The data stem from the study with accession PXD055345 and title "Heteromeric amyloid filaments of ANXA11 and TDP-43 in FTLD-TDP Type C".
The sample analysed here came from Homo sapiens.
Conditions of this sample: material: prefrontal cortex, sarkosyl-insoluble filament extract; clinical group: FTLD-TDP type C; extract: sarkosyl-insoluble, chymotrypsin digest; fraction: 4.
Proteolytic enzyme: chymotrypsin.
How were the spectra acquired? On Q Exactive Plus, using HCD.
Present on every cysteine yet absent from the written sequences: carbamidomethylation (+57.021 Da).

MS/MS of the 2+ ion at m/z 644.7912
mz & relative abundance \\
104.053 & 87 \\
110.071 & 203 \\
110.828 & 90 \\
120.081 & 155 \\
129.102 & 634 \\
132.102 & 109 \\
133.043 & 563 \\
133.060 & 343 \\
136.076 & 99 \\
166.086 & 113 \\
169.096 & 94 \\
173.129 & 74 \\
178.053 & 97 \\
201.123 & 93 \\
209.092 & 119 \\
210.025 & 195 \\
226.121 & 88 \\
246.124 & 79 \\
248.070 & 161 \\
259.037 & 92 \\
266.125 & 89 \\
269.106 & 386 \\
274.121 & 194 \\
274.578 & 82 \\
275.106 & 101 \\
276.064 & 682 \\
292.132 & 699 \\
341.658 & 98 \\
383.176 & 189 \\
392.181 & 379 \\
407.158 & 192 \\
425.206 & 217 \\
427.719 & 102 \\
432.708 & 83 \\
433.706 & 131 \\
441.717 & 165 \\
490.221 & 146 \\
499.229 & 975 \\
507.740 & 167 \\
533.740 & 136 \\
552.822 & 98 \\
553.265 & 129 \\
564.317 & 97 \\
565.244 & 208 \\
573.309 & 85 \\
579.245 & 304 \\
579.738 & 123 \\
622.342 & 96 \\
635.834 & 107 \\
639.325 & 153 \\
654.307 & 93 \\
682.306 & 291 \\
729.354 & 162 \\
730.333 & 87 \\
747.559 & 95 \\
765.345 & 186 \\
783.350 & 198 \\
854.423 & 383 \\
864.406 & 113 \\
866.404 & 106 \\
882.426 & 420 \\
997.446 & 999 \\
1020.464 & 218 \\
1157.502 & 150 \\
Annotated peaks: y1 = 132.10; y2 = 292.13; y3 = 407.16; y8 = 1020.46; b2 = 269.11; b3 = 425.21; b4 = 553.27; b5 = 682.31; b5++ = 341.66; b6 = 783.35; b6++ = 392.18; b7 = 882.43; b7++ = 441.72; b8 = 997.45; b8++ = 499.23; b9++ = 579.25; y2-H2O = 274.12; b6-H2O = 765.35; b6-H2O++ = 383.18; b7-H2O = 864.41; b7-H2O++ = 432.71; b8-H2O++ = 490.22; a7 = 854.42; int TV-CO = 173.13; int TV = 201.12; int DC-CO = 248.07; int DC = 276.06; M immonium = 104.05; H immonium = 110.07; C(cam) immonium = 133.04
Suggested sequence: MHRQETVDCL
Match confidence: 99%
Mods: only the fixed ones
Molecular formula: C51H85N17O18S2
Theoretical neutral mass: 1287.5700 Da
Error: -1.7 ppm
Explained intensity: 66%
Backbone bonds with an ion: 8 of 9
Specificity: one end was not made by the enzyme
Residues the ladder does not order: M1-H2